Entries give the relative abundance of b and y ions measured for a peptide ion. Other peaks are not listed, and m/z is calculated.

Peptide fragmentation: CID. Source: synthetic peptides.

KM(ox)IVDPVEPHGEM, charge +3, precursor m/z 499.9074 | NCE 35
- (699.277; 100) "y6"
- (700.370; 76) "b6"
- (674.832; 58) "b12++"
- (464.744; 44) "b8++"
- (570.234; 33) "y5"
- (350.689; 33) "b6++"
- (448.203; 29) "y8++"
- (603.317; 24) "b5"
- (488.290; 16) "b4"
- (799.438; 12) "b7"
- (610.311; 8) "b11++"
- (350.142; 8) "y6++"
- (473.181; 6) "y4"
- (611.792; 6) "y11++"
- (285.621; 5) "y5++"
- (399.676; 4) "y7++"
- (798.345; 4) "y7"
- (685.310; 4) "y12++"
- (150.058; 2) "y1"
- (279.101; 2) "y2"
- (928.481; 2) "b8"
- (302.162; 2) "b5++"
- (389.222; 2) "b3"
- (555.250; 2) "y10++"
- (895.398; 2) "y8"
- (581.800; 1) "b10++"
- (505.716; 1) "y9++"
- (513.270; 1) "b9++"
- (336.122; 1) "y3"
- (237.094; 1) "y4++"
- (276.138; 1) "b2"
- (195.114; 1) "b3++"
- (1010.425; 1) "y9"
- (1025.534; 1) "b9"

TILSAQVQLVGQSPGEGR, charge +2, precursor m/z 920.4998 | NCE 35
- (787.369; 100) "y8"
- (602.289; 73) "y6"
- (515.257; 60) "y5"
- (1053.630; 39) "b10"
- (1325.742; 31) "b13"
- (1238.710; 28) "b12"
- (886.438; 26) "y9"
- (1127.580; 23) "y11"
- (999.522; 16) "y10"
- (713.376; 15) "y14++"
- (713.419; 15) "b7"
- (954.562; 13) "b9"
- (730.348; 12) "y7"
- (1110.652; 11) "b11"
- (813.434; 10) "y16++"
- (1226.649; 9) "y12"
- (841.478; 8) "b8"
- (1354.707; 5) "y13"
- (1608.859; 5) "b16"
- (614.351; 4) "b6"
- (418.204; 4) "y4"
- (756.892; 3) "y15++"
- (1425.745; 2) "y14"
- (564.294; 2) "y11++"
- (1665.881; 2) "b17"
- (486.292; 1) "b5"
- (1512.776; 1) "y15"
- (415.255; 1) "b4"
- (361.183; 1) "y3"
- (1479.817; 1) "b15"
- (1422.795; 1) "b14"
- (328.223; 1) "b3"
- (500.265; 1) "y10++"
- (1625.861; 1) "y16"

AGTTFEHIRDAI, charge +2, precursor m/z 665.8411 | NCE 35
- (600.294; 100) "b11++"
- (564.775; 74) "b10++"
- (724.410; 32) "y6"
- (474.267; 31) "y4"
- (853.453; 24) "y7"
- (587.351; 23) "y5"
- (857.415; 23) "b8"
- (1000.521; 19) "y8"
- (551.288; 16) "y9++"
- (601.812; 15) "y10++"
- (630.323; 14) "y11++"
- (744.331; 14) "b7"
- (507.262; 12) "b9++"
- (500.764; 7) "y8++"
- (478.230; 5) "b5"
- (1101.569; 4) "y9"
- (607.272; 3) "b6"
- (362.709; 2) "y6++"
- (1013.516; 2) "b9"
- (1128.543; 1) "b10"
- (427.230; 1) "y7++"
- (1199.580; 1) "b11"
- (331.161; 1) "b4"
- (429.211; 1) "b8++"
- (203.139; 1) "y2"
- (318.166; 1) "y3"
- (230.114; 1) "b3"
- (372.669; 1) "b7++"
- (1259.638; 1) "y11"

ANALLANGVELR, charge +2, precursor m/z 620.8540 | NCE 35
- (758.416; 100) "y7"
- (871.500; 68) "y8"
- (687.378; 48) "y6"
- (417.246; 35) "y3"
- (483.293; 31) "b5"
- (573.336; 28) "y5"
- (257.124; 18) "b3"
- (370.208; 18) "b4"
- (984.584; 17) "y9"
- (554.330; 16) "b6"
- (824.462; 15) "b9"
- (288.203; 12) "y2"
- (953.505; 10) "b10"
- (528.314; 9) "y10++"
- (1066.589; 8) "b11"
- (516.314; 8) "y4"
- (668.373; 7) "b7"
- (1055.621; 6) "y10"
- (492.795; 4) "y9++"
- (186.087; 3) "b2"
- (725.394; 3) "b8"
- (585.336; 2) "y11++"
- (436.253; 1) "y8++"
- (175.119; 1) "y1"
- (344.193; 1) "y6++"

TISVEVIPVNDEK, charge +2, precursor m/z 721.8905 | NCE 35
- (701.346; 100) "y6"
- (814.430; 38) "y7"
- (629.350; 34) "b6"
- (530.282; 25) "b5"
- (1042.542; 20) "y9"
- (913.499; 19) "y8"
- (1228.642; 17) "y11"
- (742.435; 13) "b7"
- (457.253; 11) "y8++"
- (614.825; 9) "y11++"
- (1141.610; 5) "y10"
- (1296.668; 5) "b12"
- (276.155; 4) "y2"
- (302.171; 4) "b3"
- (391.182; 4) "y3"
- (505.225; 3) "y4"
- (938.556; 3) "b9"
- (571.309; 3) "y10++"
- (1167.626; 3) "b11"
- (604.294; 3) "y5"
- (401.239; 2) "b4"
- (671.367; 1) "y12++"
- (521.774; 1) "y9++"
- (215.139; 1) "b2"
- (839.487; 1) "b8"
- (1052.599; 1) "b10"
- (351.177; 1) "y6++"

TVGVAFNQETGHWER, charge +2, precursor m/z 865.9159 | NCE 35
- (765.858; 100) "y13++"
- (1303.581; 49) "y10"
- (1156.513; 49) "y9"
- (1374.619; 47) "y11"
- (785.369; 36) "y6"
- (687.813; 33) "y11++"
- (684.321; 29) "y5"
- (914.411; 27) "y7"
- (1042.470; 26) "y8"
- (490.241; 24) "y3"
- (1241.591; 22) "b12"
- (737.347; 14) "y12++"
- (627.300; 14) "y4"
- (1556.713; 13) "b14"
- (1427.670; 11) "b13"
- (652.294; 10) "y10++"
- (1530.708; 9) "y13"
- (815.392; 7) "y14++"
- (817.420; 5) "b8"
- (946.463; 5) "b9"
- (304.162; 5) "y2"
- (689.362; 4) "b7"
- (578.760; 4) "y9++"
- (428.250; 4) "b5"
- (357.213; 3) "b4"
- (1047.510; 2) "b10"
- (1104.532; 2) "b11"
- (258.145; 2) "b3"
- (575.319; 2) "b6"
- (1473.687; 1) "y12"
- (778.860; 1) "b14++"
- (521.739; 1) "y8++"
- (714.339; 1) "b13++"
- (1629.777; 1) "y14"

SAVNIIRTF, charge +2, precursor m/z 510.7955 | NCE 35
- (536.319; 100) "y4"
- (485.272; 47) "b5"
- (431.761; 46) "y7++"
- (423.235; 45) "y3"
- (763.446; 39) "y6"
- (754.457; 34) "b7"
- (267.134; 23) "y2"
- (649.403; 19) "y5"
- (598.356; 16) "b6"
- (855.505; 13) "b8"
- (428.256; 11) "b8++"
- (258.145; 10) "b3"
- (862.515; 9) "y7"
- (372.188; 8) "b4"
- (166.086; 6) "y1"
- (467.279; 6) "y8++"
- (377.732; 4) "b7++"
- (159.076; 3) "b2"
- (382.227; 1) "y6++"
- (325.205; 1) "y5++"
- (933.552; 1) "y8"

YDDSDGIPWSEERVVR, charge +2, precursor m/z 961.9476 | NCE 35
- (664.359; 100) "y11++"
- (822.902; 43) "y14++"
- (765.389; 32) "y13++"
- (766.289; 23) "b7"
- (579.307; 12) "y9++"
- (529.357; 5) "y4"
- (658.399; 4) "y5"
- (1157.606; 4) "y9"
- (1748.776; 3) "b15"
- (787.442; 2) "y6"
- (874.474; 2) "y7"
- (880.416; 2) "y15++"
- (373.256; 2) "y3"
- (721.873; 1) "y12++"
- (874.892; 1) "b15++"
- (596.183; 1) "b5"
- (1265.496; 1) "b11"
- (653.205; 1) "b6"
- (825.358; 1) "b14++"
- (481.157; 1) "b4"
- (1060.553; 1) "y8"
- (1394.538; 1) "b12"
- (1550.639; 1) "b13"
- (1049.421; 1) "b9"
- (1327.712; 1) "y11"
- (1649.708; 1) "b14"
- (863.342; 1) "b8"
- (1136.453; 1) "b10"
- (394.124; 1) "b3"
- (274.187; 1) "y2"
- (1442.739; 1) "y12"
- (279.098; 1) "b2"
- (1270.690; 1) "y10"
- (1644.798; 1) "y14"
- (1759.825; 1) "y15"

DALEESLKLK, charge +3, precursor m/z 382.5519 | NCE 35
- (480.292; 100) "y8++"
- (423.750; 33) "y7++"
- (187.071; 17) "b2"
- (300.155; 4) "b3"
- (359.229; 3) "y6++"
- (515.811; 3) "y9++"
- (294.708; 1) "y5++"
- (717.451; 1) "y6"
- (429.198; 1) "b4"
- (260.197; 1) "y2"
- (147.113; 1) "y1"
- (443.729; 1) "b8++"
- (588.408; 1) "y5"
- (251.192; 1) "y4++"
- (500.271; 1) "b9++"
- (558.241; 1) "b5"
- (194.650; 1) "y3++"
- (388.292; 1) "y3"
- (501.376; 1) "y4"
- (758.357; 1) "b7"
- (645.273; 1) "b6"
- (886.452; 1) "b8"
- (846.493; 1) "y7"

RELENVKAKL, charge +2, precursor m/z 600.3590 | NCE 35
- (534.812; 100) "b9++"
- (869.484; 35) "b7"
- (470.764; 24) "b8++"
- (940.521; 23) "b8"
- (741.389; 19) "b6"
- (260.197; 9) "y2"
- (331.234; 8) "y3"
- (528.278; 5) "b4"
- (459.329; 5) "y4"
- (642.321; 3) "b5"
- (672.440; 3) "y6"
- (435.246; 2) "b7++"
- (286.151; 1) "b2"
- (371.198; 1) "b6++"
- (914.567; 1) "y8"
- (1043.609; 1) "y9"
- (399.235; 1) "b3"
- (457.787; 1) "y8++"
- (1068.616; 1) "b9"
- (401.245; 1) "y7++"
- (801.483; 1) "y7"